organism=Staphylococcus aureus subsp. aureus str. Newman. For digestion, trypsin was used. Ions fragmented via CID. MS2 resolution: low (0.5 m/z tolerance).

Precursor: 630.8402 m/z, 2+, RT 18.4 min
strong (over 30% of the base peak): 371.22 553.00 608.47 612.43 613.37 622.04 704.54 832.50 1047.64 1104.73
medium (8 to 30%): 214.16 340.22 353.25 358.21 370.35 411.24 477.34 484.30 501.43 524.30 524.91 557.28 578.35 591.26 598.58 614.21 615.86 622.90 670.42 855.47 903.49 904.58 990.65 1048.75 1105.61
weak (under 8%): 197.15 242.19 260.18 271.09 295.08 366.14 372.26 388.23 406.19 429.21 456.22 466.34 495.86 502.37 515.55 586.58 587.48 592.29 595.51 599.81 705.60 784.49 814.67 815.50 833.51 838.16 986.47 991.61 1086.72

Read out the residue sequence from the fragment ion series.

The precursor ion (m/z 630.8402, charge 2+) has a neutral mass of 1259.666 Da.

The y-ion series, read from the C-terminus, with a start of 19.018 (water plus a proton):
y? 406.19: +387.17 = an unread stretch
y? 477.34: +71.15 = A
y? 591.26: +113.92 = N
y? 704.54: +113.28 = L/I
y? 832.50: +127.96 = K/Q
y? 903.49: +70.99 = A
y? 990.65: +87.16 = S
y? 1047.64: +56.99 = G
y? 1104.73: +57.09 = G
The last y ion falls 155.94 short of MH+, which corresponds to V with the terminal +57.02

For the b series, read from the N-terminus and start from a proton (1.007):
b2 214.16: +213.15 = a gap (could be G + R, or N + V, in either order)
b3 271.09: +56.93 = G
b4 358.21: +87.12 = S
b5 429.21: +71.00 = A
b6 557.28: +128.07 = K/Q
b7 670.42: +113.14 = L/I
b8 784.49: +114.07 = N
b9 855.47: +70.98 = A
b10 986.47: +131.00 = M
How far from the last b ion to MH+ minus water? 256.19 = a mass that would fit K/Q + K/Q

These steps get as far as [+57.0215]-VGGSA(K/Q)LNAM<256.19>, leaving the gaps open. I and L are not distinguished.

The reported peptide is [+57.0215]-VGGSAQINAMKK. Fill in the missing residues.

256.19: KK, 256.190 by calculation
Peptide mass: 1259.666 Da (calculated).

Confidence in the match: 0.90
Fragment matches:
197.15	b(2)-NH3
214.16	b(2)
271.09	b(3)
340.22	b(4)-H2O
358.21	b(4)
388.23	y(3)-H2O
406.19	y(3)
411.24	b(5)-H2O
429.21	b(5)
477.34	y(4)
495.86	y(9)(2+)
524.30	y(10)(2+)
553.00	y(11)(2+)
557.28	b(6)
591.26	y(5)
592.29	y(5)+i
622.04	prec-H2O(2+)
670.42	b(7)
704.54	y(6)
705.60	y(6)+i
784.49	b(8)
815.50	y(7)-NH3
832.50	y(7)
833.51	y(7)+i
855.47	b(9)
903.49	y(8)
904.58	y(8)+i
986.47	b(10)
990.65	y(9)
991.61	y(9)+i
1047.64	y(10)
1048.75	y(10)+i
1104.73	y(11)
1105.61	y(11)+i